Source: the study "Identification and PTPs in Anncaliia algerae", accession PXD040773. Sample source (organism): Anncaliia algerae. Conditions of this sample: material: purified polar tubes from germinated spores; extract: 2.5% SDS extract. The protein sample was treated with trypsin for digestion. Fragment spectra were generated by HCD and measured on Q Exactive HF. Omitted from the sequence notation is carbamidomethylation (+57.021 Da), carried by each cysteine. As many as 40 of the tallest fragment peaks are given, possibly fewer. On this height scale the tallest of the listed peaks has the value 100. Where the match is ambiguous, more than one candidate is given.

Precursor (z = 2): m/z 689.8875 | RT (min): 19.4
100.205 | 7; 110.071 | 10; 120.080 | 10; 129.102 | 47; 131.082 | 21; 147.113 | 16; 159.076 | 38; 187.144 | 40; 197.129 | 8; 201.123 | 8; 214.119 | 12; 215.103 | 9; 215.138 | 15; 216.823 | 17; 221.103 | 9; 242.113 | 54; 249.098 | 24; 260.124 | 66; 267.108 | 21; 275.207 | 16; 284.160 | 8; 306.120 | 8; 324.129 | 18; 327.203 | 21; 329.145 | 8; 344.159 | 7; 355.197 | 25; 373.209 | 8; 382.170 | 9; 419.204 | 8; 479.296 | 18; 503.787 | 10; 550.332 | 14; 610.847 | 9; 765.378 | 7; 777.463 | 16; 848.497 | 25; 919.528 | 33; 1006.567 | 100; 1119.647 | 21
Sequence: SATISAANIAGFKK (very high, 99%)
Modified residues: none | Molecular formula: C61H103N17O19 | Calculated monoisotopic mass: 1377.7616 Da | Error: -0.8 ppm | Matched intensity: 76% | Cleavages seen: 10 of 13 | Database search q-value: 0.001 | Protein match: Chaperone DnaK (H312_03534, A0A059EWH9)
Fragment annotation: 120.080: F immonium, 129.102: y1-H2O, 131.082: a2, 147.113: y1, 159.076: b2, 187.144: TI-CO internal, 197.129: TI-H2O internal, 201.123: IS internal, 215.138: TI internal, 242.113: b3-H2O, 260.124: b3, 275.207: y2, 344.159: SAAN internal, 355.197: b4-H2O, 373.209: b4, 479.296: y4, 503.787: y10(2+), 550.332: y5, 610.847: y12(2+), 777.463: y7, 848.497: y8, 919.528: y9, 1006.567: y10, 1119.647: y11